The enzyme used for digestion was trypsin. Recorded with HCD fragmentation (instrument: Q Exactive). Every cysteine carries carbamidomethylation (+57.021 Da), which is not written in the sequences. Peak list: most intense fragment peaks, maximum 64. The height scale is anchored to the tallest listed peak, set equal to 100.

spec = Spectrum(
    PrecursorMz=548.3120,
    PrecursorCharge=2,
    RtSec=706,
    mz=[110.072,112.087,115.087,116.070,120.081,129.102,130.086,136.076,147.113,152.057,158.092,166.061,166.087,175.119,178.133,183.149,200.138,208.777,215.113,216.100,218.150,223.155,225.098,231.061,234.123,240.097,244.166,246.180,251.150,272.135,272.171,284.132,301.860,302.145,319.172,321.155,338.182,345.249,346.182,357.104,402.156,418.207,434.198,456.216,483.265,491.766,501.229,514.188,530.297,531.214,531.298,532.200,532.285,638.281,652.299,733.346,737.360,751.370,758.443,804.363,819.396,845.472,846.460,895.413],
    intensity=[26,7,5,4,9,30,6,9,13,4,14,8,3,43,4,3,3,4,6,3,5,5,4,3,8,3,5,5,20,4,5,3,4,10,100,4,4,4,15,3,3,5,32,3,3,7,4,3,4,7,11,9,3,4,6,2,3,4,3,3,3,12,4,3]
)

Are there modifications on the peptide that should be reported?
No modifications to list.

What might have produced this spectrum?
LHSGEQVVVK
Certainty: almost certain

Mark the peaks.
129.102	y1-H2O
110.072	imm(H)
251.150	b2
147.113	y1
845.472	y8
491.766	y9++
130.086	y1-NH3
652.299	b6
246.180	y2
223.155	a2
751.370	b7
338.182	b3
345.249	y3
758.443	y7

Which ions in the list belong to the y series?
y1, y2, y3, y7, y8 and y9.

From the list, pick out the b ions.
b2, b3, b6 and b7.